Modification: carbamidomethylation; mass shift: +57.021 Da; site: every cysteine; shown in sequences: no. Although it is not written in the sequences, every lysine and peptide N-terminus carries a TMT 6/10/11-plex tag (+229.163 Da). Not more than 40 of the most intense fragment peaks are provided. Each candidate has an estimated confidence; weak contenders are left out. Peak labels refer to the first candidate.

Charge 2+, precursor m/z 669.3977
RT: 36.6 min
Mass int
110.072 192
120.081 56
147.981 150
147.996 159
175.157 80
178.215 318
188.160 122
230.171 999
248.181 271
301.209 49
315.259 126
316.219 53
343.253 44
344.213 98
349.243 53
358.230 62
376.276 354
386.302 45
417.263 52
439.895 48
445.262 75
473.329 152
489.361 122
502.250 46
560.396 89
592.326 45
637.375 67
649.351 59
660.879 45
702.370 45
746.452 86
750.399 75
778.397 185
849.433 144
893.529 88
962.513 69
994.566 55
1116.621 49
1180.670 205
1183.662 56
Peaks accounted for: 376.276 (y1) | 489.361 (y2) | 560.396 (y3) | 746.452 (y5) | 893.529 (y6) | 994.566 (y7) | 344.213 (b1) | 445.262 (b2) | 592.326 (b3) | 649.351 (b4) | 778.397 (b5) | 849.433 (b6) | 962.513 (b7) | 316.219 (a1) | 417.263 (a2) | 750.399 (a5) | 660.879 (p-17(2+)) | 120.081 (F immonium) | 230.171 (cleaved tag)
Peptide matches:
1. NTFGEALK | 0.99
Mods: only the fixed ones
Molecular formula: C55[13C]8H102N12[15N]2O17
Calculated mass: 1336.7756 Da
Mass error: +3.9 ppm
Explained intensity: 54%
Cleavages seen: 7 of 7
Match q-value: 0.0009
Source protein: Carbonic anhydrase 3 (Ca3, P16015)
Observed mass: 1336.781 Da
Peptide ends: one end was not made by the enzyme
Residues the ladder does not order: none

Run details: This one is from Mus musculus. Protein cleavage by trypsin. Tandem mass spectra were obtained on LTQ Orbitrap Elite by means of HCD fragmentation.